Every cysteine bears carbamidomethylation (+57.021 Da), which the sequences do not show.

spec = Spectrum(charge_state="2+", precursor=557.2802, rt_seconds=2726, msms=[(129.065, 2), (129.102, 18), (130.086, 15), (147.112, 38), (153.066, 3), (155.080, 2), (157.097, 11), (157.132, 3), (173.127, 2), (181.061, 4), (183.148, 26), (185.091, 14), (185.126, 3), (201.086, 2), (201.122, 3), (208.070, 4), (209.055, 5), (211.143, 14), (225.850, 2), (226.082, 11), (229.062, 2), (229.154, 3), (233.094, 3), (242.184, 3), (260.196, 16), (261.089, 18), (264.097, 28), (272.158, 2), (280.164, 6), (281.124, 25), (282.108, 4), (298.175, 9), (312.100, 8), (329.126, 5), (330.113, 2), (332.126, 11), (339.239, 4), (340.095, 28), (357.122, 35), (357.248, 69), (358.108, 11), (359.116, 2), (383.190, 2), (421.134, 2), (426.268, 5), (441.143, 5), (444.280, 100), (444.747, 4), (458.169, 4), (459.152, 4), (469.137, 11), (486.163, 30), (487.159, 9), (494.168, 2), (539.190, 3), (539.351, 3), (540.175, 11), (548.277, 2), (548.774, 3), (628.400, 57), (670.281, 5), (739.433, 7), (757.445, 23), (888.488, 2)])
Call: (-18.01)-ENMEAISPLK
Confidence: 70%
Peak labels: 444.280 y4; 357.248 y3; 628.400 y6; 147.112 y1; 357.122 b3; 486.163 b4; 340.095 b3-NH3; 183.148 PL-CO internal; 757.445 y7; 261.089 ME internal; 129.102 y1-H2O; 260.196 y2; 130.086 y1-NH3; 185.091 SP internal; 211.143 PL internal; 157.097 SP-CO internal; 469.137 b4-NH3; 540.175 b5-NH3; 226.082 b2; 332.126 MEA internal; 298.175 ISP internal; 739.433 y7-H2O; 280.164 ISP-H2O internal; 670.281 b6; 209.055 b2-NH3; 329.126 a3; 426.268 y4-H2O; 208.070 b2-H2O; 458.169 a4; 444.747 y8 2+; 339.239 y3-H2O; 157.132 AI-CO internal; 185.126 AI internal; 201.122 IS internal; 548.774 p-NH3 2+; 539.190 b5-H2O; 233.094 ME-CO internal; 539.351 y5-H2O; 242.184 y2-H2O; 888.488 y8; 201.086 EA internal; 173.127 IS-CO internal; 272.158 AIS internal; 548.277 p-H2O 2+

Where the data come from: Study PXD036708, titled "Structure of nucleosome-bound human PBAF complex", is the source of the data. Organism: Homo sapiens. Sample details: strain: Expi293F; material: purified recombinant PBAF complex bound to acetylated nucleosome; treatment: DSS cross-linking with ADP-BeF3. Digestion enzyme: trypsin. Instrument: Q Exactive, HCD.